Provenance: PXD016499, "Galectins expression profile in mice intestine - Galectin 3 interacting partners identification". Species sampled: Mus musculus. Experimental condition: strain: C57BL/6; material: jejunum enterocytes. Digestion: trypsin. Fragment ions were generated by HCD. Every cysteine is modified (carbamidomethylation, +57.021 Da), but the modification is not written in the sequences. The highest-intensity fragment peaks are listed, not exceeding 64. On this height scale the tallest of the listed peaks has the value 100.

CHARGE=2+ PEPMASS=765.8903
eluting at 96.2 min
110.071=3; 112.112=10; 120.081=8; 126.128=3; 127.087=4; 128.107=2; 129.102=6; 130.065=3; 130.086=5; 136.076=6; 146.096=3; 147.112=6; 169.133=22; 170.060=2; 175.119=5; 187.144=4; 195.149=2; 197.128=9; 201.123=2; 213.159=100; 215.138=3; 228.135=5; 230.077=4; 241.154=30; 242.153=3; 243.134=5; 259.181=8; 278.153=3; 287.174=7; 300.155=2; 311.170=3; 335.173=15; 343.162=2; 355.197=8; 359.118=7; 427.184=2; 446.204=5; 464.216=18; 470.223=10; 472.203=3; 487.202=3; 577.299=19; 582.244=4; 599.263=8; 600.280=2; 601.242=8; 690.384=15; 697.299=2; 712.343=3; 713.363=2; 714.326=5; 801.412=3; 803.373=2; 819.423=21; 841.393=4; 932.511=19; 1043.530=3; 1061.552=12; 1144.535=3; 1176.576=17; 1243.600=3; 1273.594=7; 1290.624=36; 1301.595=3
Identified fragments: 129.102 [y1-H2O], 130.086 [y1-NH3], 147.112 [y1], 213.159 [a2], 215.138 [int. EL-CO], 228.135 [int. LN], 230.077 [int. ND], 241.154 [b2], 243.134 [int. EL], 278.153 [y2], 300.155 [int. IEG], 335.173 [y3], 343.162 [int. LND], 355.197 [b3], 359.118 [int. NDE], 446.204 [y4-H2O], 464.216 [y4], 470.223 [b4], 472.203 [int. LNDE], 487.202 [int. DELE], 577.299 [y5], 582.244 [b5-NH3], 599.263 [b5], 690.384 [y6], 712.343 [b6], 801.412 [y7-H2O], 819.423 [y7], 841.393 [b7], 932.511 [y8], 1061.552 [y9], 1176.576 [y10], 1273.594 [y11-NH3], 1290.624 [y11]
ID: [Delta:H(2)C(2)]-TLNDELEIIEGMK, probability 55%